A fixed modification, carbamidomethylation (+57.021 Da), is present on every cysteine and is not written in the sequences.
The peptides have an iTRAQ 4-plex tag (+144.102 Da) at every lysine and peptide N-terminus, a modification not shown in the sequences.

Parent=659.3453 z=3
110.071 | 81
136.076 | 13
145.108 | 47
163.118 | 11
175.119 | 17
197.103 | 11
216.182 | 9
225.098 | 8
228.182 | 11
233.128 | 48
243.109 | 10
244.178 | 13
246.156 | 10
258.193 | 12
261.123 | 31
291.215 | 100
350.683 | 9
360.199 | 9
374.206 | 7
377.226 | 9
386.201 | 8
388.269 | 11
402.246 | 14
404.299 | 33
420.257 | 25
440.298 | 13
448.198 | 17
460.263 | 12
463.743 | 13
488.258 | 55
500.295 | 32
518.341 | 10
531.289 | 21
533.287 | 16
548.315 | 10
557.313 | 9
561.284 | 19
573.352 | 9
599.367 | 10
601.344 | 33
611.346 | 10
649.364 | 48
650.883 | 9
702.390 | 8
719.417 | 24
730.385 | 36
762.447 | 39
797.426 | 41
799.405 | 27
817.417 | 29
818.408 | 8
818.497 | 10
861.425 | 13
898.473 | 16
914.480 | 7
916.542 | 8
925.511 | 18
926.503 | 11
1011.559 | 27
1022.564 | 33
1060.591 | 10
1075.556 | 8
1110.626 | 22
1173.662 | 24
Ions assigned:
110.071	Imm-H
136.076	Imm-Y
145.108	intact tag
197.103	SH-28 internal
225.098	SH internal
233.128	PY-28 internal
243.109	NQ internal
246.156	b1
261.123	PY internal
291.215	y1
360.199	b2
374.206	PYL internal
402.246	y2-18
420.257	y2
460.263	a3
488.258	b3
531.289	y3-17
548.315	y3
601.344	b4
649.364	y4
702.390	a5
730.385	b5
762.447	y5
799.405	b6-18
817.417	b6
925.511	y6
1022.564	y7
Candidate: TNQIESHPYLTQEK - 99%
Error: -5.7 ppm
Intensity explained: 59%
Bonds covered: 13 of 13
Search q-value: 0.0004
From protein: Aldo-keto reductase family 1 member B7 (Akr1b7, P21300)
Measured neutral mass: 1975.014 Da
Cleavage: one end was not made by the enzyme

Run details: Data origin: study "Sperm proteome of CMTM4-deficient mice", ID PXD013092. Source species: Mus musculus. Sample details: material: sperm; itraq mix: Cmtm4 knockout and wild type. Digestion of the proteins employed trypsin. Instrument | Q Exactive.